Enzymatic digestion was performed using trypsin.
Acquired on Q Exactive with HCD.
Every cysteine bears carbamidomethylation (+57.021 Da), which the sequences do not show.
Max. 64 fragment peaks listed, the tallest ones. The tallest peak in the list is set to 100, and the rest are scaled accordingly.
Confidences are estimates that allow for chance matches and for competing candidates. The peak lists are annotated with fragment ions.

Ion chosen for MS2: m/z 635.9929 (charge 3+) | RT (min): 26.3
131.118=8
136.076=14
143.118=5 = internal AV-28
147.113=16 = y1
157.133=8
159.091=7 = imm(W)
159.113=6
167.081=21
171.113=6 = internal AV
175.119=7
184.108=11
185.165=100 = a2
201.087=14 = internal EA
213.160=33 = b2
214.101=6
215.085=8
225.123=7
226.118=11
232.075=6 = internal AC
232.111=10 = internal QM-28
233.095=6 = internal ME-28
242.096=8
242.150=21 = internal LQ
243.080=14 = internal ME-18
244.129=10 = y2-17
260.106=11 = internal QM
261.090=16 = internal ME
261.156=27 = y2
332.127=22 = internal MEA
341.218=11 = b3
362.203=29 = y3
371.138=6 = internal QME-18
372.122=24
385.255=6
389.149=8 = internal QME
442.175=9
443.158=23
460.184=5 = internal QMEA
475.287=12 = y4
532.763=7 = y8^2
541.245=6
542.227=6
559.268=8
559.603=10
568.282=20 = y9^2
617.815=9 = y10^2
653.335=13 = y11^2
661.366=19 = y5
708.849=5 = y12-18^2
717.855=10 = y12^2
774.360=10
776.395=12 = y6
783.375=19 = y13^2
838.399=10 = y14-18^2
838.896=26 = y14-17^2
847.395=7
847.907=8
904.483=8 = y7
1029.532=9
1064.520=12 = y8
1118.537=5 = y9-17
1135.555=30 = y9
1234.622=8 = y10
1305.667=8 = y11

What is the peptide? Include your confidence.
VLQMEAVACKDWLTNK
How sure: 99%
Other possibilities: none close

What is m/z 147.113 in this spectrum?
The annotation at m/z 147.113 is y1, which stands for the last residue (K), charge 1+.

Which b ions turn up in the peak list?
b2 and b3.

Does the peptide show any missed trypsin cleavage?
The sequence shows 1: after K10.

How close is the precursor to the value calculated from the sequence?
Error +4.2 ppm vs. calculated m/z 635.9902.